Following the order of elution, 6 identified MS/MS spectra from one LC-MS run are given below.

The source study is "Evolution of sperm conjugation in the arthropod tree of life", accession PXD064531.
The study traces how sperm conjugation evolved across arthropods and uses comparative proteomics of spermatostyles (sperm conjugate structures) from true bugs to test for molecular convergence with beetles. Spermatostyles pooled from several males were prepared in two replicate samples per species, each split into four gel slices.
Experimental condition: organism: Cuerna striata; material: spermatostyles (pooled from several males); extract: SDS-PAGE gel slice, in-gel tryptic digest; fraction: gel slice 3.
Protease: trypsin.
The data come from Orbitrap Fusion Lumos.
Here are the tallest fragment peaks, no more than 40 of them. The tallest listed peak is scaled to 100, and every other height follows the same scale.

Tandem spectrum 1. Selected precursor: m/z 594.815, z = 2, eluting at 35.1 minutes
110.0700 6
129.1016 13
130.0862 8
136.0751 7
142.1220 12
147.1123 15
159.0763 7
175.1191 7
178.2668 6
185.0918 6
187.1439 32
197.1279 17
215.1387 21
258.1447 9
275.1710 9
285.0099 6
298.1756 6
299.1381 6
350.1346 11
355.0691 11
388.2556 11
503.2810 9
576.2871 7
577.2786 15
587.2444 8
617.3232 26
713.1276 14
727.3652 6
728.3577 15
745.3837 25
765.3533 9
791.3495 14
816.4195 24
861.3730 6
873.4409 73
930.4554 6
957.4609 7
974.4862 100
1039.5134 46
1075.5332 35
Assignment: ITTGAQNDLQK
Reliability: secure
Intensity explained: 70%; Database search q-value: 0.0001
Labelled peaks:
129.1016: y1-H2O
130.0862: y1-NH3
147.1123: y1
159.0763: TG internal
187.1439: a2
197.1279: b2-H2O
215.1387: b2
258.1447: y2-NH3
275.1710: y2
298.1756: b3-H2O
388.2556: y3
503.2810: y4
617.3232: y5
727.3652: y6-H2O
728.3577: y6-NH3
745.3837: y6
816.4195: y7
873.4409: y8
957.4609: y9-NH3
974.4862: y9
1075.5332: y10

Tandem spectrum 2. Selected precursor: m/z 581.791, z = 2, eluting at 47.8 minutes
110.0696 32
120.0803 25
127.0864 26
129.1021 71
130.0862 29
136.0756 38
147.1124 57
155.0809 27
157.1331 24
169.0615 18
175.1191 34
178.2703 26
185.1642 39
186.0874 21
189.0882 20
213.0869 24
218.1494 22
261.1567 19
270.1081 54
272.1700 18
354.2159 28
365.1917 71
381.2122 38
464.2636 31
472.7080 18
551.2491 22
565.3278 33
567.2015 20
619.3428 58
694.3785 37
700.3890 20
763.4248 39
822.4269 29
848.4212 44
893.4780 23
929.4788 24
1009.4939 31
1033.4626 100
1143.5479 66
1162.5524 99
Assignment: GPDAQEALYAK
Reliability: secure
Intensity explained: 33%; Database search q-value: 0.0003; Protein match: Ubiquitin thioesterase (g.17351, A0A1B6G3J0); Position in protein: 146-156
Labelled peaks:
127.0864: a2
129.1021: y1-H2O
130.0862: y1-NH3
136.0756: immonium Y
147.1124: y1
155.0809: b2
218.1494: y2
270.1081: b3
381.2122: y3
565.3278: y5
694.3785: y6
822.4269: y7
893.4780: y8

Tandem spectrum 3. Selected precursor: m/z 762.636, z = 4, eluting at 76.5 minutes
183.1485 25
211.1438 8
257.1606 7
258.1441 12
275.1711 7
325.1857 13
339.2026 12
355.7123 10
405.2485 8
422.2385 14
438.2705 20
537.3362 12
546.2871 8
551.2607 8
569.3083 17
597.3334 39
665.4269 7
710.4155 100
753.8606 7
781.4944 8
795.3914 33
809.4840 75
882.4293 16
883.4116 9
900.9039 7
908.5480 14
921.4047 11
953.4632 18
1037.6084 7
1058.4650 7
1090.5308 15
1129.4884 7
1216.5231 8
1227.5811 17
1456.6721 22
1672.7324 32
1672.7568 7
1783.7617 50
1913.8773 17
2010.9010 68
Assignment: SGKPVAGIVVEPIQSEGGDHHASPEFFQK
Reliability: secure
Intensity explained: 90%; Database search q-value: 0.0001; Protein match: (S)-3-amino-2-methylpropionate transaminase (g.39442, A0A1B6FKA1); Position in protein: 281-309
Labelled peaks:
183.1485: PI-CO internal
211.1438: PI internal
257.1606: y2-H2O
258.1441: y2-NH3
275.1711: y2
325.1857: PVAG internal
339.2026: PIQ internal
355.7123: b8++
405.2485: b9++
422.2385: y3
438.2705: PVAGI internal
537.3362: PVAGIV internal
569.3083: y4
597.3334: b7
710.4155: b8
781.4944: a9
795.3914: y6
809.4840: b9
882.4293: y7
900.9039: y16++
908.5480: b10
953.4632: y8
1037.6084: b11
1090.5308: y9
1227.5811: y10
1456.6721: y13
1672.7324: y15
1783.7617: y16-NH3
1913.8773: y17
2010.9010: y18

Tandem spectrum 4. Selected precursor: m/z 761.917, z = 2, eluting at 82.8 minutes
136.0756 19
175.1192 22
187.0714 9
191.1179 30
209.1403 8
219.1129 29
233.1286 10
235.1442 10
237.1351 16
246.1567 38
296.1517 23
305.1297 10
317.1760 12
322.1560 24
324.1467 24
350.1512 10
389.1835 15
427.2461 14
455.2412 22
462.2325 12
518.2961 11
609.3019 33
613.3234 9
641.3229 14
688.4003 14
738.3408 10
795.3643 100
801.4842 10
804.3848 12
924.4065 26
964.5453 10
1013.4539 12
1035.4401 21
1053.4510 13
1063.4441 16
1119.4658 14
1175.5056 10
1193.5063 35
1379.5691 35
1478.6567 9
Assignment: VPYQAYLGIGSVAGK
Reliability: probable
Intensity explained: 8%; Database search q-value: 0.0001
Labelled peaks:
136.0756: immonium Y
518.2961: y6
688.4003: y8
801.4842: y9
964.5453: y10

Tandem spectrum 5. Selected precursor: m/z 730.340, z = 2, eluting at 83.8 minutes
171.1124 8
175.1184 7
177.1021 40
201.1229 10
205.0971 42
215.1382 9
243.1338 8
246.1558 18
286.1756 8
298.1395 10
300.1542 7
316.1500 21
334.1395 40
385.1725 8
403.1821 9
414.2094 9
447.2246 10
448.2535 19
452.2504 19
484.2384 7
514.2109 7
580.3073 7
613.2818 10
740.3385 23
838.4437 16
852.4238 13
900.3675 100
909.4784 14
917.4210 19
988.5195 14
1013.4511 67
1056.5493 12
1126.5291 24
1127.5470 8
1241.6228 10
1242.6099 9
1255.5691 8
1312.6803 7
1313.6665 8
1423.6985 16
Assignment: GFELLC(+57.02)C(+57.02)QSFAK
Reliability: secure
Intensity explained: 58%; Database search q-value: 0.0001; Protein match: aspartate transaminase (g.39573, A0A1B6EL05); Position in protein: 24-35
Labelled peaks:
177.1021: a2
201.1229: y2-NH3
205.0971: b2
215.1382: EL-CO internal
243.1338: EL internal
334.1395: b3
447.2246: b4
452.2504: y4
580.3073: y5
740.3385: y6
900.3675: y7
1013.4511: y8
1126.5291: y9
1255.5691: y10

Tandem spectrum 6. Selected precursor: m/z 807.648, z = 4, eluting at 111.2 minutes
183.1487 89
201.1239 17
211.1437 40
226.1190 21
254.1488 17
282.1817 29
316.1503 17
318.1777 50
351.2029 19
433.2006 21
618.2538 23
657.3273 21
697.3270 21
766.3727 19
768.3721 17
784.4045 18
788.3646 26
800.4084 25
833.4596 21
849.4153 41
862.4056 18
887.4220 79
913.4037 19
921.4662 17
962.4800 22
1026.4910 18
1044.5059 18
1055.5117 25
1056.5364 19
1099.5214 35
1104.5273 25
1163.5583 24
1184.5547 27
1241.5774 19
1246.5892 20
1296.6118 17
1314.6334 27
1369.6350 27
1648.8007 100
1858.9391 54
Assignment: VGLTYEHSPAEGQPIASIVDHIM(+15.99)GYIDGNK
Reliability: probable
Intensity explained: 60%; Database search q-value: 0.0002
Labelled peaks:
183.1487: PI-CO internal
201.1239: SI internal
211.1437: PI internal
226.1190: QP internal
282.1817: PIA internal
318.1777: y3
433.2006: y4
766.3727: y7
887.4220: b8
913.4037: y8
921.4662: y17-NH3++
1026.4910: y9
1055.5117: b10
1163.5583: y10
1184.5547: b11
1241.5774: b12
1369.6350: b13
1648.8007: y15
1858.9391: y17